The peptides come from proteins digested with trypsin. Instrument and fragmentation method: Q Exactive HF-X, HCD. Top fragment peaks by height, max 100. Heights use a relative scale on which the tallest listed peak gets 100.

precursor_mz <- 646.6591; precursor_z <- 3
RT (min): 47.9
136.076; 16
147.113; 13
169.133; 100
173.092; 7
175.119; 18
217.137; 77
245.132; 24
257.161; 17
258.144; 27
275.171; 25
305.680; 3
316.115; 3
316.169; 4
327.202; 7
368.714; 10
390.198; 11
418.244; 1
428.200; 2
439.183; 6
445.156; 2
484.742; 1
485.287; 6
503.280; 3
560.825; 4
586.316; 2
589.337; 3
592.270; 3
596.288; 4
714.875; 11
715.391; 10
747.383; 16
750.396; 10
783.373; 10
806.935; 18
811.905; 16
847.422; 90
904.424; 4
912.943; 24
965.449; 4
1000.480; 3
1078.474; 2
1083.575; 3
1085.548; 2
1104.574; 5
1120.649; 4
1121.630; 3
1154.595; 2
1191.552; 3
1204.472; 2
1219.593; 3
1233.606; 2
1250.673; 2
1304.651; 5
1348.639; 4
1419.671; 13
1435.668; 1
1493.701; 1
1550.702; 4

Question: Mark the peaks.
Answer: 136.08 (immonium Y), 147.11 (y1), 217.14 (a2), 245.13 (b2), 257.16 (y2-H2O), 258.14 (y2-NH3), 275.17 (y2), 316.12 (int(AED)), 316.17 (b3), 390.20 (y3), 445.16 (int(AEDE)), 503.28 (y4), 560.83 (y9++), 747.38 (y12++), 811.91 (y13++), 847.42 (y14++), 904.42 (y15-NH3++), 912.94 (y15++), 1120.65 (y9)

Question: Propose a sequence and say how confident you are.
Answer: LMAEDEEGYRKLIDQK
Confidence: almost certain
Close rivals: none